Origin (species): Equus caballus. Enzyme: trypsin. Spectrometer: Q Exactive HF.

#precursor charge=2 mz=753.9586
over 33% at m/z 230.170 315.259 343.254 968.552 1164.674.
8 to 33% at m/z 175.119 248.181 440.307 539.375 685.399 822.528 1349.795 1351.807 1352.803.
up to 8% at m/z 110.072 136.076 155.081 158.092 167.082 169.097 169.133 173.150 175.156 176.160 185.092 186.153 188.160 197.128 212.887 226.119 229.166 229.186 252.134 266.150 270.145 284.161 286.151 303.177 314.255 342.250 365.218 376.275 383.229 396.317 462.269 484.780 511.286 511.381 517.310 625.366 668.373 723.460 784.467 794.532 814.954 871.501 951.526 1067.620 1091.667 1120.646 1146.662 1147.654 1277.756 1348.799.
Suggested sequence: (+229.16)-LPVPSVPATIQR
Conf.: firm
Alternatives: -
Modifications: a TMT 6/10/11-plex tag on the N-terminus
Calculated mass: 1505.9133 Da
Error: -7.0 ppm
Backbone bonds with an ion: 10 of 11
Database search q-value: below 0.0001
Protein match: Carnitine O-palmitoyltransferase 1, muscle isoform (CPT1B, F6S972)
Residues: 297-308
Fragment ions: 230.170 cleaved tag; 1164.674 y11; 343.254 b1; 315.259 a1; 968.552 y9; 175.119 y1; 685.399 y6; 539.375 b3; 440.307 b2; 822.528 b6; 668.373 y6-NH3; 169.133 internal PV-CO; 511.381 a3; 270.145 internal PAT; 286.151 y2-NH3; 266.150 internal VPS-H2O; 723.460 b5; 1067.620 y10; 252.134 internal PAT-H2O; 197.128 internal PV; 1147.654 y11-NH3; 794.532 a6; 383.229 internal VPSV; 1146.662 y11-H2O; 284.161 internal VPS; 871.501 y8; 185.092 internal PS; 511.286 internal PATIQ; 167.082 internal PS-H2O; 303.177 y2; 169.097 internal PA; 158.092 y1-NH3; 784.467 y7; 951.526 y9-NH3; 1091.667 b9; 517.310 y4; 484.780 y9 2+